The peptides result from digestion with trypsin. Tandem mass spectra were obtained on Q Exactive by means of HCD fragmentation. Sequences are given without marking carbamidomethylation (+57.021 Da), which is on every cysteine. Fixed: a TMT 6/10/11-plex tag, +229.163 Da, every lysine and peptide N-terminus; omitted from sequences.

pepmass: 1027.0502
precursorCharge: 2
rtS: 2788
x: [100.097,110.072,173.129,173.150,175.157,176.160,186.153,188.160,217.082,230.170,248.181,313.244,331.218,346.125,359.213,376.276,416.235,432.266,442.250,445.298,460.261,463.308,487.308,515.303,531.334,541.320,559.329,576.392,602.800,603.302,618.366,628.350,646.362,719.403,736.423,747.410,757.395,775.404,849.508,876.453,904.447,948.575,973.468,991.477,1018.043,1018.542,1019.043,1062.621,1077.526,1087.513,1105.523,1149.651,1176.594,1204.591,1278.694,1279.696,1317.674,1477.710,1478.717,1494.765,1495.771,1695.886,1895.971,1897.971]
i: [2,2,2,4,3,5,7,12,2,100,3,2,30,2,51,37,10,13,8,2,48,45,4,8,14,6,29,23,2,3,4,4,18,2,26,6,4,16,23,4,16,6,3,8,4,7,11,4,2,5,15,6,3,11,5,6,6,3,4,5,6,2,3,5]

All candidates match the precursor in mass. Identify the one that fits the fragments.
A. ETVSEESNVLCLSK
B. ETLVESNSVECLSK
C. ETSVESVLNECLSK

Select A (ETVSEESNVLCLSK). Matches among the b and y ions: 21 for A, 8 for B and 11 for C.

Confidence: 99%
What each peak is:
217.082 → int SE
230.170 → whole tag
331.218 → a1
346.125 → int SEE
359.213 → b1
376.276 → y1
432.266 → a2
442.250 → b2-H2O
445.298 → y2-H2O
460.261 → b2
463.308 → y2
531.334 → a3
541.320 → b3-H2O
559.329 → b3
576.392 → y3
618.366 → a4
628.350 → b4-H2O
646.362 → b4
719.403 → y4-NH3
736.423 → y4
747.410 → a5
757.395 → b5-H2O
775.404 → b5
849.508 → y5
876.453 → a6
904.447 → b6
948.575 → y6
973.468 → b7-H2O
991.477 → b7
1018.043 → p-H2O(2+)
1018.542 → p-NH3(2+)
1019.043 → p-NH3(2+) M+1
1062.621 → y7
1077.526 → a8
1087.513 → b8-H2O
1105.523 → b8
1149.651 → y8
1176.594 → a9
1204.591 → b9
1278.694 → y9
1279.696 → y9 M+1
1317.674 → b10
1477.710 → b11
1478.717 → b11 M+1
1494.765 → y11
1495.771 → y11 M+1